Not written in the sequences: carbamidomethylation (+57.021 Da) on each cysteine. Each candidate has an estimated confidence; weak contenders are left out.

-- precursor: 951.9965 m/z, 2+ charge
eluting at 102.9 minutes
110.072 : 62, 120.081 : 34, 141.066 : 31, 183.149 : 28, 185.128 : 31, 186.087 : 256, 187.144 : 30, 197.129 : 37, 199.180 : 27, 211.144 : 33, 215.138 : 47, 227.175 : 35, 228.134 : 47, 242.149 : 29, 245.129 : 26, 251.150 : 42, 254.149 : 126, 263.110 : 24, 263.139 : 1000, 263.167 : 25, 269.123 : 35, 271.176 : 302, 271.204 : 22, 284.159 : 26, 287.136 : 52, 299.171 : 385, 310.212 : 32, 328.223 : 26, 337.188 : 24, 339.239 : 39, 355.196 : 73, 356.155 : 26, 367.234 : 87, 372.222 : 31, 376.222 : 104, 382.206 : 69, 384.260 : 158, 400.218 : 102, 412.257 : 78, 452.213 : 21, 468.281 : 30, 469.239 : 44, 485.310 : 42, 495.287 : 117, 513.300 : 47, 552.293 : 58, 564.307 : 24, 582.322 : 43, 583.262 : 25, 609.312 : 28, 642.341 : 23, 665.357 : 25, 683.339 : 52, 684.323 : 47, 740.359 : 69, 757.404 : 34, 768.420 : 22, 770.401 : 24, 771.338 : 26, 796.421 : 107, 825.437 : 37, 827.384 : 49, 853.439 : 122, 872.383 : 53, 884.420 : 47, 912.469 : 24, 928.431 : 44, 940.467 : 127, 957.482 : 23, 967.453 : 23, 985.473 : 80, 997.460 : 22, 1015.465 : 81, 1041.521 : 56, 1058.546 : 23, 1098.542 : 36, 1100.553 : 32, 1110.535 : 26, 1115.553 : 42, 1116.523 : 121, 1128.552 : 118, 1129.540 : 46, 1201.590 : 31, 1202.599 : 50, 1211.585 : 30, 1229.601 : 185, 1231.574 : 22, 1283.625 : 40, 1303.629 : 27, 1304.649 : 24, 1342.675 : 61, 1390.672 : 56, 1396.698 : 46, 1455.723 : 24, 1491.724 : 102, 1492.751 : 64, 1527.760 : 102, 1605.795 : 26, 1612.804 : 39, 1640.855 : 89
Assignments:
110.07	immonium H
120.08	immonium F
183.15	int(LP-CO)
185.13	int(AL)
186.09	b3
187.14	int(LT-CO)
197.13	int(LT-H2O)
199.18	int(LL-CO)
211.14	int(LP)
215.14	int(LT)
227.18	int(LL)
242.15	int(GAL)
245.13	y2-H2O
251.15	int(HL)
263.14	y2
271.18	a4
299.17	b4
310.21	int(LLT-H2O)
328.22	int(LLT)
376.22	y3
384.26	a5
412.26	b5
485.31	a6
495.29	b6-H2O
513.30	b6
552.29	int(PGFHL)
582.32	b7-H2O
757.40	y6
770.40	b9-H2O
1058.55	y9
1115.55	y10
1128.55	b13-H2O
1202.60	y11
1283.63	b14
1303.63	y12
1390.67	y13
1396.70	b15
1491.72	y14
1527.76	b16
1640.86	b17
Best hit: GGALLTSTSGPGFHLMLPF
Probability: 0.99
Mods: none
Monoisotopic mass: 1901.9710 Da
Explained intensity: 57%
Bonds covered: 13 of 18
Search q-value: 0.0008
From protein: Erlin-2 (ERLIN2, O94905)
Position in protein: 37-55
Observed mass: 1901.978 Da
Cleavage: one end was not made by the enzyme

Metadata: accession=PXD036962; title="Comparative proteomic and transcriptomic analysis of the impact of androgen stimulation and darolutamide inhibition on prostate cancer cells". The sample was taken from Homo sapiens. The sample: strain: VCaP; material: prostate cancer cell line. Digestion enzyme: trypsin. The peptide ions were fragmented by HCD; the mass spectrometer was Q Exactive Plus.